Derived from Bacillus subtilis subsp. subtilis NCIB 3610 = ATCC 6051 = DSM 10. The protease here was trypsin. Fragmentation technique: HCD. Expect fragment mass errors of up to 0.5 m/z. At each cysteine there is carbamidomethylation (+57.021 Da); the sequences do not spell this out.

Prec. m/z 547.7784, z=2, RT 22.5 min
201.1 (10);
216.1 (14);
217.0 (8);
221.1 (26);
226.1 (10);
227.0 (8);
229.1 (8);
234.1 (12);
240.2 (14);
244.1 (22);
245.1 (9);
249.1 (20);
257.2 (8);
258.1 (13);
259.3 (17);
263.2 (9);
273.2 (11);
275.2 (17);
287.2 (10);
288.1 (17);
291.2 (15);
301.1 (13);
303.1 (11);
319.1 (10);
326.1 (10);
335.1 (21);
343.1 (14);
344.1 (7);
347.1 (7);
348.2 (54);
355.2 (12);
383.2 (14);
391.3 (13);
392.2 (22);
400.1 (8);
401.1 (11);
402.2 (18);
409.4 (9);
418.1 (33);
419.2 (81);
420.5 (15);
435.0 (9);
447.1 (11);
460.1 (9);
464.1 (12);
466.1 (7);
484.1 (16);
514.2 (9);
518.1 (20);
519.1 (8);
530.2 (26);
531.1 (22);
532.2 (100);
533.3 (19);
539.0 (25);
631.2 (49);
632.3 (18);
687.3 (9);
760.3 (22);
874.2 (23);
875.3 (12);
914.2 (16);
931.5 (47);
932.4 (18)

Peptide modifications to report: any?
No modifications to list.

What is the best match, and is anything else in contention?
YGNEVLAGGSK
Estimated confidence: 0.99

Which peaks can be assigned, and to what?
| m/z | ion |
|---|---|
| 234.1 | y2 +SK |
| 291.2 | y3 +G |
| 348.2 | y4 +G |
| 419.2 | y5 +A |
| 532.2 | y6 +L |
| 631.2 | y7 +V |
| 760.3 | y8 +E |
| 874.2 | y9 +N |
| 931.5 | y10 +G |
| 466.1 | y10(2+) |
| 221.1 | b2 +YG |
| 335.1 | b3 +N |
| 464.1 | b4 +E |
| 216.1 | y2-H2O |
| 273.2 | y3-H2O |
| 447.1 | b4-NH3 |
| 539.0 | parent-H2O(2+) |
| 533.3 | y6 iso1 |
| 632.3 | y7 iso1 |
| 875.3 | y9 iso1 |
| 932.4 | y10 iso1 |